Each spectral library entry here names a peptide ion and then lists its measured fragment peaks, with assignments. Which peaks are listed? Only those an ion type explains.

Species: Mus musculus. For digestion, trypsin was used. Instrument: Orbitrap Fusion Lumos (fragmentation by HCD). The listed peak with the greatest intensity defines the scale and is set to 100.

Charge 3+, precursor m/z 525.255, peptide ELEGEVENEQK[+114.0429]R
<peaks>
175.117[36] (y1)
215.136[76] (a2)
225.120[44] (b2-18)
243.132[21] (b2)
298.099[29] (internal EGE-18)
316.110[24] (internal EGE)
394.700[18] (y5^2)
417.249[23] (y2)
450.215[29] (y6-18^2)
459.218[30] (y6^2)
508.752[39] (y7^2)
545.303[40] (y3)
593.280[19] (y9-17^2)
601.780[43] (y9^2)
657.299[35] (b6)
674.343[42] (y4)
788.388[100] (y5)
899.421[19] (y6-18)
900.405[32] (y6-17)
917.425[91] (y6)
1016.496[19] (y7)
</peaks>
Estimated confidence: confident, 99%